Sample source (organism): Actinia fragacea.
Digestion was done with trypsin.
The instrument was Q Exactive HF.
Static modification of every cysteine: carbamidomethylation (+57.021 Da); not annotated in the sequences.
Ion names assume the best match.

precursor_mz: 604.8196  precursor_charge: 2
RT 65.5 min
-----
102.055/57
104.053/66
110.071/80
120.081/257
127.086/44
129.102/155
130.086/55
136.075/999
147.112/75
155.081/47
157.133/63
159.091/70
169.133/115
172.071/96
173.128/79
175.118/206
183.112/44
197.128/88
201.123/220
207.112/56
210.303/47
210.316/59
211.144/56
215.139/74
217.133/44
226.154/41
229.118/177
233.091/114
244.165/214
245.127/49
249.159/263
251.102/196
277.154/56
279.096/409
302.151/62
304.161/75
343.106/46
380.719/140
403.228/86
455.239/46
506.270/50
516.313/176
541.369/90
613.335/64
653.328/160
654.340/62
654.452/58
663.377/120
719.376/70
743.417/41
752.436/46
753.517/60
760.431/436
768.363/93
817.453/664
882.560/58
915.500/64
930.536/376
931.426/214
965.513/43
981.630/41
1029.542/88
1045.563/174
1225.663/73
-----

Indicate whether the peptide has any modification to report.
None.

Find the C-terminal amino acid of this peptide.
R, arginine.

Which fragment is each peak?
* 102.055 = imm(E)
* 120.081 = imm(F)
* 127.086 = int(GP-CO)
* 136.075 = imm(Y)
* 155.081 = int(GP)
* 175.118 = y1+
* 201.123 = int(DL-CO)
* 217.133 = int(PF-CO)
* 229.118 = int(DL)
* 245.127 = int(PF)
* 251.102 = a2+
* 279.096 = b2+
* 302.151 = int(GPF)
* 304.161 = y2+
* 380.719 = y6++
* 403.228 = y3+
* 516.313 = y4+
* 663.377 = y5+
* 760.431 = y6+
* 817.453 = y7+
* 930.536 = y8+
* 1045.563 = y9+

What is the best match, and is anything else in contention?
YDLGPFLVER
Assignment confidence: confident, 99%
Could also be: n/a